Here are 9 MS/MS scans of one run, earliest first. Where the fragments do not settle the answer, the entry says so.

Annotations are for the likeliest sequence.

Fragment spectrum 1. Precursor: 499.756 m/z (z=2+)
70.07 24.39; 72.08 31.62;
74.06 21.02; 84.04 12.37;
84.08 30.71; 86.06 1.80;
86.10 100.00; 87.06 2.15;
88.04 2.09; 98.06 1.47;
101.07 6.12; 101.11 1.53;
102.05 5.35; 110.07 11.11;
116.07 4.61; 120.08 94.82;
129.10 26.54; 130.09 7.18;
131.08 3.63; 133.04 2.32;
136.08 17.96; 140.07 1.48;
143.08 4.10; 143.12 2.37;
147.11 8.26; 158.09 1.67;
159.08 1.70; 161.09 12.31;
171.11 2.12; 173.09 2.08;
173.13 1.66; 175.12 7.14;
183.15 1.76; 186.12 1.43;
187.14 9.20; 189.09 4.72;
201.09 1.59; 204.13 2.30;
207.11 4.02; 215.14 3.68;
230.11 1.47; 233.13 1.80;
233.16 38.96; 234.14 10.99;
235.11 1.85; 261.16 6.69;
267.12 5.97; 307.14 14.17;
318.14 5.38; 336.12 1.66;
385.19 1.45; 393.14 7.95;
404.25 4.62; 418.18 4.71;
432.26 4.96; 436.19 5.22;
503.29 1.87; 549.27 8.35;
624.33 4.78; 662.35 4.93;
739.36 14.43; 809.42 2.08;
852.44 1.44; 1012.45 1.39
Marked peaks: 147.11 [y(1)], 307.14 [y(2)], 436.19 [y(3)], 549.27 [y(4)], 662.35 [y(5)], 809.42 [y(6)], 189.09 [b(2)], 129.10 [y(1)-H2O], 130.09 [y(1)-NH3], 418.18 [y(3)-H2O], 318.14 [b(3)-H2O], 74.06 [a(1)], 161.09 [a(2)], 207.11 [internal SF-CO], 233.16 [internal FI-CO], 235.11 [internal SF], 261.16 [internal FI], 503.29 [internal FILE], 84.04 [immonium E-H2O], 84.08 [immonium K-NH3], 86.10 [immonium L/I], 101.11 [immonium K], 102.05 [immonium E], 120.08 [immonium F], 133.04 [immonium C(cam)]
Proposed sequence: TSFILEC[Carbamidomethyl]K picked at isotope +1 95%
Modifications: carbamidomethylation on C7; Elemental formula: C44H72N10O14S; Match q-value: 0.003

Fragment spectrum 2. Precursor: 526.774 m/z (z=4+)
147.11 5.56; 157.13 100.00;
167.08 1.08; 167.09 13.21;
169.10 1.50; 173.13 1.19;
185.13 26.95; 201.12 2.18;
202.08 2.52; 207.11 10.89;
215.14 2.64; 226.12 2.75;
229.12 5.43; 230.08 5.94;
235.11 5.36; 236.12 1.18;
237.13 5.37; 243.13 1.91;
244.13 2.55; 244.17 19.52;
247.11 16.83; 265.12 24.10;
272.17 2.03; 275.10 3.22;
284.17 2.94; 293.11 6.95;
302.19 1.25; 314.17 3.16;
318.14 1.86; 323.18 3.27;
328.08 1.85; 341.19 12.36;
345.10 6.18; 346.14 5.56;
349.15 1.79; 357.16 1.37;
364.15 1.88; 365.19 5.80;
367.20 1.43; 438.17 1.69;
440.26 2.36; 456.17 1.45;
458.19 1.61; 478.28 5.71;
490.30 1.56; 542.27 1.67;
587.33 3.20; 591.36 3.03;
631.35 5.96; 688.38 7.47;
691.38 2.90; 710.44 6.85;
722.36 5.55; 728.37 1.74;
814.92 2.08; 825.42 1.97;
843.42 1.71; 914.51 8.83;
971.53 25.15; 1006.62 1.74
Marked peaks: 147.11 [y(1)], 341.19 [y(2)], 440.26 [y(3)], 587.33 [y(4)], 688.38 [y(5)], 971.53 [y(8)], 722.36 [y(12) 2+], 185.13 [b(2)], 314.17 [b(3)], 323.18 [y(2)-H2O], 157.13 [a(2)], 173.13 [internal VT-CO], 201.12 [internal VT], 207.11 [internal YA-CO], 215.14 [internal IE-CO], 229.12 [internal ID], 230.08 [internal DN], 235.11 [internal YA], 243.13 [internal IE], 244.13 [internal DK], 265.12 [internal EY-CO], 275.10 [internal EY-H2O], 293.11 [internal EY], 345.10 [internal DND], 346.14 [internal EYA-H2O], 364.15 [internal EYA], 458.19 [internal IDND], 631.35 [internal PSVTFV]
Proposed sequence: AIEYAIDNDKPSVTFVH[Carbamidomethyl]K 75%

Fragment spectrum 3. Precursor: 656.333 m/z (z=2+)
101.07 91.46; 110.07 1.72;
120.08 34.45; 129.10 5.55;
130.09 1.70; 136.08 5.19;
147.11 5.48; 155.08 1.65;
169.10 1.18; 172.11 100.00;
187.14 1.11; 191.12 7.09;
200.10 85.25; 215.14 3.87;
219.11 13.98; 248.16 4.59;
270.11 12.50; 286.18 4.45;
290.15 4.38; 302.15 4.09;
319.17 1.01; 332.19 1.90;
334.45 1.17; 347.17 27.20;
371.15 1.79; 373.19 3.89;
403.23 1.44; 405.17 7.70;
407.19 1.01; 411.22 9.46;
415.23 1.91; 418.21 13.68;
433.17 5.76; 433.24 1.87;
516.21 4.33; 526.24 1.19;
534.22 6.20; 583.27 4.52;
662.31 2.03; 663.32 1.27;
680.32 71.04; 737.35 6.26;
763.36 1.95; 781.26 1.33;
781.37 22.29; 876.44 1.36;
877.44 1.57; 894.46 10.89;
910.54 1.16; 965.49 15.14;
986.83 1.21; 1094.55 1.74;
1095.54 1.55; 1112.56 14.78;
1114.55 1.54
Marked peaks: 147.11 [y(1)], 248.16 [y(2)], 411.22 [y(3)], 583.27 [y(5)], 680.32 [y(6)], 781.37 [y(7)], 894.46 [y(8)], 965.49 [y(9)], 1112.56 [y(10)], 200.10 [b(2)], 347.17 [b(3)], 418.21 [b(4)], 129.10 [y(1)-H2O], 130.09 [y(1)-NH3], 662.31 [y(6)-H2O], 763.36 [y(7)-H2O], 876.44 [y(8)-H2O], 1094.55 [y(10)-H2O], 1095.54 [y(10)-NH3], 101.07 [a(1)], 172.11 [a(2)], 155.08 [internal PG], 187.14 [internal LT-CO], 191.12 [internal AF-CO], 215.14 [internal LT], 219.11 [internal AF], 270.11 [internal PGD], 286.18 [internal ALT], 290.15 [internal AFA], 332.19 [internal FAL], 371.15 [internal TPGD], 403.23 [internal AFAL], 433.17 [internal PGDY], 534.22 [internal PGDYT], 120.08 [immonium F], 136.08 [immonium Y]
Proposed sequence: [Carbamidomethyl]-AAFALTPGDYTK 70%

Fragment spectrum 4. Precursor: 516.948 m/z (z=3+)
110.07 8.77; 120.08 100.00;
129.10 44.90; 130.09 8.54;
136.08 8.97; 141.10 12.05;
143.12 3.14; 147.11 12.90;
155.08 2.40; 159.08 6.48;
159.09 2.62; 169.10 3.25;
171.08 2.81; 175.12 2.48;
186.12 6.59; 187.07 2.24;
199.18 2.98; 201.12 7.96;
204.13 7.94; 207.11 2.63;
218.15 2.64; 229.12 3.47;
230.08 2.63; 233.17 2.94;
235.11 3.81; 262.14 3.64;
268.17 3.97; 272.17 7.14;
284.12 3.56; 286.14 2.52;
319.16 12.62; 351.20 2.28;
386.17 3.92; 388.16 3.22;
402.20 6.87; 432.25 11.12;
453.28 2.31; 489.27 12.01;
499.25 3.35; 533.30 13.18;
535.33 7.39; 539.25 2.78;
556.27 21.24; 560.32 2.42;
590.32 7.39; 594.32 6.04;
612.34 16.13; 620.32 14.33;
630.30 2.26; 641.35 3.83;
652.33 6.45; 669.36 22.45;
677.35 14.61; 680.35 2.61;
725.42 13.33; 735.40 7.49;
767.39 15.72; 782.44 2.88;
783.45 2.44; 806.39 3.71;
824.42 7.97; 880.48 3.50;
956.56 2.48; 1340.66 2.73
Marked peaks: 147.11 [y(1)], 262.14 [y(2)], 432.25 [y(4)], 533.30 [y(5)], 620.32 [y(6)], 767.39 [y(7)], 880.48 [y(8)], 186.12 [b(1)], 402.20 [b(3)], 499.25 [b(4)], 556.27 [b(5)], 669.36 [b(6)], 782.44 [b(7)], 129.10 [y(1)-H2O], 130.09 [y(1)-NH3], 539.25 [b(5)-NH3], 652.33 [b(6)-NH3], 155.08 [internal PG], 159.08 [internal TG], 201.12 [internal LD-CO], 207.11 [internal FS-CO], 229.12 [internal LD], 235.11 [internal FS], 268.17 [internal PGL], 284.12 [internal EPG], 286.14 [internal GLD], 120.08 [immonium F]
Proposed sequence: [Carbamidomethyl]-KSEPGLLFSTGLDK 70% / K[Carbamidomethyl]SEPGLLFSTGLDK 5%
Too few site-determining ions to place the modification firmly.

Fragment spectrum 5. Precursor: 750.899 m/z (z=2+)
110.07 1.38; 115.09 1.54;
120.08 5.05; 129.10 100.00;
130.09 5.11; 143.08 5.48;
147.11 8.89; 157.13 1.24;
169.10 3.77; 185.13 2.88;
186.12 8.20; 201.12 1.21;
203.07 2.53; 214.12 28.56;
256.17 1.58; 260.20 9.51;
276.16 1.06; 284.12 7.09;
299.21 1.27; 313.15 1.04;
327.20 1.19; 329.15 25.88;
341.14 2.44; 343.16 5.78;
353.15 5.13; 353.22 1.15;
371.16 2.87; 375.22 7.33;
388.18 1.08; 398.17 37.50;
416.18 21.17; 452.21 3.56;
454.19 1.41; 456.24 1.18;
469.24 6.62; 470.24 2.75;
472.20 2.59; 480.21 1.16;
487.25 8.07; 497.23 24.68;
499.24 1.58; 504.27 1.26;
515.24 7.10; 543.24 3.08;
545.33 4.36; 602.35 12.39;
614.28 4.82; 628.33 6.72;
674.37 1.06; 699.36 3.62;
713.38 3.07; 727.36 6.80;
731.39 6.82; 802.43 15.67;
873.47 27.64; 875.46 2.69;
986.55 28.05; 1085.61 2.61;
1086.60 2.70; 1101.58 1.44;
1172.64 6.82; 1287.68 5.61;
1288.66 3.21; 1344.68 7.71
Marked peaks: 147.11 [y(1)], 260.20 [y(2)], 375.22 [y(3)], 545.33 [y(5)], 602.35 [y(6)], 731.39 [y(7)], 802.43 [y(8)], 873.47 [y(9)], 986.55 [y(10)], 1085.61 [y(11)], 1172.64 [y(12)], 1287.68 [y(13)], 1344.68 [y(14)], 214.12 [b(2)], 329.15 [b(3)], 416.18 [b(4)], 515.24 [b(5)], 628.33 [b(6)], 699.36 [b(7)], 130.09 [y(1)-NH3], 713.38 [y(7)-H2O], 398.17 [b(4)-H2O], 497.23 [b(5)-H2O], 129.10 [a(1)], 186.12 [a(2)], 388.18 [a(4)], 487.25 [a(5)], 115.09 [internal AA-CO], 143.08 [internal AA], 157.13 [internal IA-CO], 185.13 [internal IA], 203.07 [internal DS], 256.17 [internal IAA], 343.16 [internal GGLD]
Proposed sequence: [Carbamidomethyl]-VGDSVIAAEGGLDIK 90%
Modifications: carbamidomethylation on the N-terminus; Elemental formula: C64H109N17O24; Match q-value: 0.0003

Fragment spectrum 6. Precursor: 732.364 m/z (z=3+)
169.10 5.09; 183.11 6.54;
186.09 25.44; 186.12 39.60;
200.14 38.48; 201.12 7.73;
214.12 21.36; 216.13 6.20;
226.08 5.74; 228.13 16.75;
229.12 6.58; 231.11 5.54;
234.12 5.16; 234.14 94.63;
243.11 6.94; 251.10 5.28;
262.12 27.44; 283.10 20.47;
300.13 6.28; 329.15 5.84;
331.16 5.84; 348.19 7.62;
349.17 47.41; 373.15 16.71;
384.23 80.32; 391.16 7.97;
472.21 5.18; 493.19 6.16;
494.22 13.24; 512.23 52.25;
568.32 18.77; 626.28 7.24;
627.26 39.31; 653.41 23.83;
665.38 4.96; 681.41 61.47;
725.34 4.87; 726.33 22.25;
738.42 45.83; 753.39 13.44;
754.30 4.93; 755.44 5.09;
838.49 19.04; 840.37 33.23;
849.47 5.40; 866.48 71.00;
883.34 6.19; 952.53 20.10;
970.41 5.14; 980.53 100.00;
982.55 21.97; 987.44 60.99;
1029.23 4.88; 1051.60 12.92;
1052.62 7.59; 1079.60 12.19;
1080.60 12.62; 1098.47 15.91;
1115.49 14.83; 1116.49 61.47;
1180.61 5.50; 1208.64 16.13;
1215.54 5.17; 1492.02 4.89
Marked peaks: 234.14 [y(2)], 349.17 [y(3)], 512.23 [y(4)], 627.26 [y(5)], 726.33 [y(6)], 840.37 [y(7)], 987.44 [y(8)], 494.22 [y(8) 2+], 1116.49 [y(9)], 228.13 [b(2)], 384.23 [b(3)], 568.32 [b(5)], 681.41 [b(6)], 738.42 [b(7)], 866.48 [b(8)], 980.53 [b(9)], 1079.60 [b(10)], 1208.64 [b(11)], 216.13 [y(2)-H2O], 331.16 [y(3)-H2O], 970.41 [y(8)-NH3], 1098.47 [y(9)-H2O], 200.14 [a(2)], 653.41 [a(6)], 838.49 [a(8)], 952.53 [a(9)], 1051.60 [a(10)], 183.11 [internal SI-H2O], 186.09 [internal GQ], 186.12 [internal NV-CO], 201.12 [internal SI], 214.12 [internal NV], 229.12 [internal VE], 234.12 [internal FN-CO], 243.11 [internal QN], 262.12 [internal FN], 300.13 [internal GQN], 329.15 [internal NVD], 373.15 [internal EFN-H2O], 391.16 [internal EFN], 493.19 [internal VDYN[Deamidated]], 1080.60 [b(10) M+1]
Proposed sequence: NLRPSIGQNVEFNVDYN[Deamidated]SK 98%
Modifications: deamidation on N17; Elemental formula: C95H147N27O33; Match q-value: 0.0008

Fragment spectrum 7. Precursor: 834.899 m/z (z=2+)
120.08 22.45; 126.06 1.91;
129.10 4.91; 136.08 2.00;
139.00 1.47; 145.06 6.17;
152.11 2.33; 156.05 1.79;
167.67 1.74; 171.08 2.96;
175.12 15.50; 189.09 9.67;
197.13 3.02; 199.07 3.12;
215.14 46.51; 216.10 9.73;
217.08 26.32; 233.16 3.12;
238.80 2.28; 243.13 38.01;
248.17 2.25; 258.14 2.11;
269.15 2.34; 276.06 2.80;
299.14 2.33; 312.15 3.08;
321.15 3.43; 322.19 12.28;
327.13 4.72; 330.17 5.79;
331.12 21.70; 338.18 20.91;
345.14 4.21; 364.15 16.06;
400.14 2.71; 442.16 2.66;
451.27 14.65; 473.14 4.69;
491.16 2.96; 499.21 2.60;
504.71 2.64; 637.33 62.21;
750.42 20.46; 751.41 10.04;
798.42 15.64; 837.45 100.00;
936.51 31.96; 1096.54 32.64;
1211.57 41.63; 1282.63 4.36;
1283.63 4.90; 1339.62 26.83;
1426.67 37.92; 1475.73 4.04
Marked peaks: 175.12 [y(1)], 338.18 [y(2)], 451.27 [y(3)], 637.33 [y(5)], 750.42 [y(6)], 837.45 [y(7)], 936.51 [y(8)], 1096.54 [y(9)], 1211.57 [y(10)], 1339.62 [y(12)], 1426.67 [y(13)], 243.13 [b(2)], 330.17 [b(3)], 321.15 [y(2)-NH3], 312.15 [b(3)-H2O], 215.14 [a(2)], 145.06 [internal SG], 189.09 [internal ES-CO], 199.07 [internal ES-H2O], 216.10 [internal SGA], 217.08 [internal ES], 258.14 [internal SIG], 276.06 [internal DC[Carbamidomethyl]], 331.12 [internal SGAD], 345.14 [internal ESGA], 136.08 [immonium Y]
Proposed sequence: LESGADC[Carbamidomethyl]VSIGEIYR 99%
Modifications: carbamidomethylation on C7; Elemental formula: C70H113N19O26S; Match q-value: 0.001; Specificity: one end was not made by the enzyme

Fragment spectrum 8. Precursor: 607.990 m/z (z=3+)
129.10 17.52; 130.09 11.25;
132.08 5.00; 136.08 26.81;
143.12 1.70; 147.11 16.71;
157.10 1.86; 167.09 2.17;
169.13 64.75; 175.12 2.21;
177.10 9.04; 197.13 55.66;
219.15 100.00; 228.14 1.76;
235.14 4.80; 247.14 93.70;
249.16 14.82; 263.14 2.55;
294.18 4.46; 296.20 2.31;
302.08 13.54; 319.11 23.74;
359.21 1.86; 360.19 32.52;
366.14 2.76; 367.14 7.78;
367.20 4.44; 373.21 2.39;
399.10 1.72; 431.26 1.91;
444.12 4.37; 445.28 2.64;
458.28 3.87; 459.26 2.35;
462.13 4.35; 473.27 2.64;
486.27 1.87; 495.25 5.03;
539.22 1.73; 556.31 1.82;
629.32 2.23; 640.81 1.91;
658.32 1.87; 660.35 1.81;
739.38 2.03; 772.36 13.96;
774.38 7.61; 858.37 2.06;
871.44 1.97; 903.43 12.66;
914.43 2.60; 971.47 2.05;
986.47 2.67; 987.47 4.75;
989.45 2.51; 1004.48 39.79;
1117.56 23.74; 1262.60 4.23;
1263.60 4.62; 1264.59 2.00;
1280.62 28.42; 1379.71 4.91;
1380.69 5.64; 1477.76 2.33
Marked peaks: 147.11 [y(1)], 367.20 [y(3)], 660.35 [y(5)], 774.38 [y(6)], 903.43 [y(7)], 1004.48 [y(8)], 1117.56 [y(9)], 1280.62 [y(10)], 640.81 [y(10) 2+], 247.14 [b(2)], 129.10 [y(1)-H2O], 130.09 [y(1)-NH3], 986.47 [y(8)-H2O], 1262.60 [y(10)-H2O], 1263.60 [y(10)-NH3], 219.15 [a(2)], 157.10 [internal VG], 169.13 [internal VP-CO], 197.13 [internal VP], 235.14 [internal VY-CO], 263.14 [internal VY], 296.20 [internal VPV], 360.19 [internal PVY], 459.26 [internal VPVY], 473.27 [internal PVYI], 539.22 [internal TENH[Carbamidomethyl]], 136.08 [immonium Y]
Proposed sequence: VFVPVYITENH[Carbamidomethyl]VGYK 70%

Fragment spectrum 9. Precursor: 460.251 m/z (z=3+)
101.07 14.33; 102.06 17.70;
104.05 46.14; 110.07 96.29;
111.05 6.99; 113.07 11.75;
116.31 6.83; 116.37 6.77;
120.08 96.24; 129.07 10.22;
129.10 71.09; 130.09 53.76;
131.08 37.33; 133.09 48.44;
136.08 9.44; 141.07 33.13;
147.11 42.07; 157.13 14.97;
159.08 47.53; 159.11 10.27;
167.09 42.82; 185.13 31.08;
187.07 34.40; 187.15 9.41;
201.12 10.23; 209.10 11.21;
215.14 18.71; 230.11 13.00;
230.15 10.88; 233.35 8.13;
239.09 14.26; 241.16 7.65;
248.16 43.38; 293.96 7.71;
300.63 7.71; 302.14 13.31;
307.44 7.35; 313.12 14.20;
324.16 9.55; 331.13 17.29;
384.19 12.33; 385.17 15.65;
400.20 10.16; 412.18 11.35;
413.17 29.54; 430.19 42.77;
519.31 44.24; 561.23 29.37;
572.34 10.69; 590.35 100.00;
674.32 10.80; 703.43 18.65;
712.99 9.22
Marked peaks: 147.11 [y(1)], 248.16 [y(2)], 519.31 [y(5)], 590.35 [y(6)], 703.43 [y(7)], 331.13 [b(3)], 430.19 [b(4)], 561.23 [b(5)], 674.32 [b(6)], 129.10 [y(1)-H2O], 130.09 [y(1)-NH3], 230.15 [y(2)-H2O], 572.34 [y(6)-H2O], 313.12 [b(3)-H2O], 412.18 [b(4)-H2O], 413.17 [b(4)-NH3], 101.07 [a(1)], 230.11 [internal AGT], 302.14 [internal SDV], 104.05 [immonium M]
Proposed sequence: QSDVMIIAGTLTK picked at isotope +2 90%
Modifications: none; Elemental formula: C59H105N15O20S; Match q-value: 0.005

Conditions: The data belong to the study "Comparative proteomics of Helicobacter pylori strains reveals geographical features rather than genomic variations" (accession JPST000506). Sample conditions: organism: Helicobacter pylori. Enzymatic digestion was performed using trypsin.